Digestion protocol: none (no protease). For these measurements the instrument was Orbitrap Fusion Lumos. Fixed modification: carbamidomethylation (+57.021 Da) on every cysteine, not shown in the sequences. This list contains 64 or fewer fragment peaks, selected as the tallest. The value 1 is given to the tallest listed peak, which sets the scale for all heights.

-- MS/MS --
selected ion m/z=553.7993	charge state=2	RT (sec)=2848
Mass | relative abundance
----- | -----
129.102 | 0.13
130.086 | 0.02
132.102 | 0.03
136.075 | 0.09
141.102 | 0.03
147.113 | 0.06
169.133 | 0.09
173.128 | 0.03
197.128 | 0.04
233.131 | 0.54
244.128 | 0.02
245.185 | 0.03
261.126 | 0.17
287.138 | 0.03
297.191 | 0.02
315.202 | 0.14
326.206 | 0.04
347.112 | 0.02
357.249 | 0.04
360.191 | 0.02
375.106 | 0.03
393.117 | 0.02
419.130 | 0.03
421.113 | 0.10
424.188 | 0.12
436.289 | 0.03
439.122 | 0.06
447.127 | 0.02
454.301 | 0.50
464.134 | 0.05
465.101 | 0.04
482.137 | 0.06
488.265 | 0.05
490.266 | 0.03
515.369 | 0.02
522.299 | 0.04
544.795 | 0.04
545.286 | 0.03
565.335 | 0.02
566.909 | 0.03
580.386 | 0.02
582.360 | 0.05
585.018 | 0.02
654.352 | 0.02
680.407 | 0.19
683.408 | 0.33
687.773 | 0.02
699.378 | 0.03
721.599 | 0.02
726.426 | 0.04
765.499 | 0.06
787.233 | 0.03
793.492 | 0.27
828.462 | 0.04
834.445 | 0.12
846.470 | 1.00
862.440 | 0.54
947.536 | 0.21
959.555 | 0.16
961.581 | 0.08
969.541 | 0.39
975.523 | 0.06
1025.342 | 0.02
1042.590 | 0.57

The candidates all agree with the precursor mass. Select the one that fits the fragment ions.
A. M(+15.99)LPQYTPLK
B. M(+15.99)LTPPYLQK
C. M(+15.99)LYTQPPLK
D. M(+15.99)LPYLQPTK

M(+15.99)LYTQPPLK (C). Matched b and y fragment ions: 5 for A, 4 for B, 9 for C and 4 for D.

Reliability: 99%
Assigned peaks:
  129.102 y1-H2O
  130.086 y1-NH3
  136.075 immonium Y
  147.113 y1
  197.128 b2-CH4SO
  233.131 a2
  261.126 b2
  357.249 y3
  360.191 b3-CH4SO
  424.188 b3
  436.289 y4-H2O
  454.301 y4
  544.795 precursor-H2O 2+
  545.286 precursor-NH3 2+
  565.335 y5-NH3
  582.360 y5
  683.408 y6
  828.462 y7-H2O
  846.470 y7
  959.555 y8